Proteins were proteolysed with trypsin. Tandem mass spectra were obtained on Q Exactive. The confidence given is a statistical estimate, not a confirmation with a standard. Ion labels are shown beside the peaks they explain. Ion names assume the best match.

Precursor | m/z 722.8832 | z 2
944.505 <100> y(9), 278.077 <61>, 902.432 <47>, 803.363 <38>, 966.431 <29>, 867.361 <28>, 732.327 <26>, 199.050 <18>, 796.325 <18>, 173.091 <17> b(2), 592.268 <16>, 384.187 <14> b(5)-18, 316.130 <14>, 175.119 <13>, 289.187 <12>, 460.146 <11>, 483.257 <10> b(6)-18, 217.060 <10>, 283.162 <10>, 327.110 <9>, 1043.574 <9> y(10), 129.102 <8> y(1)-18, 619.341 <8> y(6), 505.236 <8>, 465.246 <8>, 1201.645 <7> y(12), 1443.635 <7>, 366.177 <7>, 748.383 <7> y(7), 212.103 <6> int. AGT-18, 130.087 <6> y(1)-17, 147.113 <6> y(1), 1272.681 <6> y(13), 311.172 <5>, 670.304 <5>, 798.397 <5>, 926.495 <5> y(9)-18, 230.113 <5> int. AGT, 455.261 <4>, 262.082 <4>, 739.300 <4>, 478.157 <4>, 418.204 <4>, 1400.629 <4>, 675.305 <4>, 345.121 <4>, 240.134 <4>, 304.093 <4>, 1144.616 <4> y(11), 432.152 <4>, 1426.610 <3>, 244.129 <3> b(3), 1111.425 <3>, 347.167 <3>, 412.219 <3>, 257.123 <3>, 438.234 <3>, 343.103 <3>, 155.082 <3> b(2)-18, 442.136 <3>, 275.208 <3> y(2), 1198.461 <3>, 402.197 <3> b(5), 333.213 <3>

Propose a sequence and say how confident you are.
TAAGTVPVEGTGEKK 0.99

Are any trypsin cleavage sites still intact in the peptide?
Cleavage did not occur after K14; the total is 1.

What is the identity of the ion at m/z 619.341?
Identity of m/z 619.341: y(6) - the last 6 residues (GTGEKK), charge 1+.

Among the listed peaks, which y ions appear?
y1, y2, y6, y7, y9, y10, y11, y12 and y13.

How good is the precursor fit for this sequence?
Theory gives m/z 722.8857; the error is then -3.5 ppm.